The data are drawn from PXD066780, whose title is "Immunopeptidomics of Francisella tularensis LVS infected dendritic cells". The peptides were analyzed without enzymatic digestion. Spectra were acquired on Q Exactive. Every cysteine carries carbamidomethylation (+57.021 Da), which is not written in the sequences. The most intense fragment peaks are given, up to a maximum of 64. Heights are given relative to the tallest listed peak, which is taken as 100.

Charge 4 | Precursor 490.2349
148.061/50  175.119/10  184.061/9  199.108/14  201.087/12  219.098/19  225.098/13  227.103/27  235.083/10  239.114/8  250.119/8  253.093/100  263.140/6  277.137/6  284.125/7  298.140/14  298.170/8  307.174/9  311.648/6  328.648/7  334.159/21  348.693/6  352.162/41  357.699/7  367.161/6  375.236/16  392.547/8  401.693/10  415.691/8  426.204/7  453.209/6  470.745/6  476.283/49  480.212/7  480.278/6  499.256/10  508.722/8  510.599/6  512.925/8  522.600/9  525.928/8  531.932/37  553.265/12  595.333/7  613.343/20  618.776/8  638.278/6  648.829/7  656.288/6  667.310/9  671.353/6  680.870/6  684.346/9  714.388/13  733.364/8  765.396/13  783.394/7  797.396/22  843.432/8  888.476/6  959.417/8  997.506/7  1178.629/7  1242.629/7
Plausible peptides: {"VCRHNYEGVETHTSLR": "90%"}
Modified residues: only the fixed ones | Monoisotopic mass: 1956.9224 Da | Error: -6.1 ppm | Explained intensity: 28% | Order not fixed by the main ion series: V1-H4, S14-L15
Peak annotations: 175.12 = y1; 277.14 = b4^2; 298.17 = y5-H2O^2; 307.17 = y5^2; 334.16 = b5^2; 348.69 = y6-H2O^2; 357.70 = y6^2; 375.24 = y3; 415.69 = b6^2; 476.28 = y4; 480.21 = b7^2; 508.72 = b8^2; 553.27 = b4; 595.33 = y5-H2O; 613.34 = y5; 667.31 = b5; 714.39 = y6; 843.43 = y7; 959.42 = b7